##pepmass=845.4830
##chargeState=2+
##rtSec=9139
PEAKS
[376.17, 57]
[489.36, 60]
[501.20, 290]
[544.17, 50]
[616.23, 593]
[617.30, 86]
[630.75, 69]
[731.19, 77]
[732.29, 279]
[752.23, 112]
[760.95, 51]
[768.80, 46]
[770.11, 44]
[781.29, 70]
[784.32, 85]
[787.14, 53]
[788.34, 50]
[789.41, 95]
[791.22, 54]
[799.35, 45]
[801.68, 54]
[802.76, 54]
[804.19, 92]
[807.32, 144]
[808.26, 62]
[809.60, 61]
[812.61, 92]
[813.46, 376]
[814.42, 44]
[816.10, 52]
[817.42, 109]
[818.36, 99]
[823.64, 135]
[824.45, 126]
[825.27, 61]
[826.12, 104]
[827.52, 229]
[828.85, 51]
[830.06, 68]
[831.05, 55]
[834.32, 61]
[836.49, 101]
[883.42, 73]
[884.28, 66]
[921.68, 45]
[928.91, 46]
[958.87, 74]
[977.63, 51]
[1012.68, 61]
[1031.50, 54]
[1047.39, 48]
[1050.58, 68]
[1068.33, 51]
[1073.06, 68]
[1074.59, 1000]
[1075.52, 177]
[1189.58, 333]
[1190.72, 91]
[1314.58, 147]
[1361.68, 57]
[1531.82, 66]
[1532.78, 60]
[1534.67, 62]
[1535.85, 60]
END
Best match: [TMT6plex]-VGDDPAVW[Trp->Kynurenin]QLK[TMT6plex]
Conf.: high, 90%
Not ruled out: none
Elemental formula: C71[13C]8H126N16[15N]2O22
Theoretical neutral mass: 1688.9503 Da
Matched intensity: 47%
Organism: Mus musculus
Neutral mass: 1688.951 Da
Stretches of unproven order: G2-D3, Q9-L10
Peak assignments:
376.17,y_1
501.20,b_3
616.23,b_4
617.30,y_3
784.32,b_6
789.41,y_4-H2O
807.32,y_4
808.26,y_4+i
836.49,precursor-H2O^2
883.42,b_7
977.63,y_6
1074.59,y_7
1075.52,y_7+i
1189.58,y_8
1190.72,y_8+i
1314.58,b_10
1361.68,y_10

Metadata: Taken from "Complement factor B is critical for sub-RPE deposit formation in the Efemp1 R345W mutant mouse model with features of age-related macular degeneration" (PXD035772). The sample comes from Mus musculus. The peptides come from proteins digested with trypsin. Data were collected with CID fragmentation on Orbitrap Fusion Lumos. Expect fragment mass errors of up to 0.5 m/z.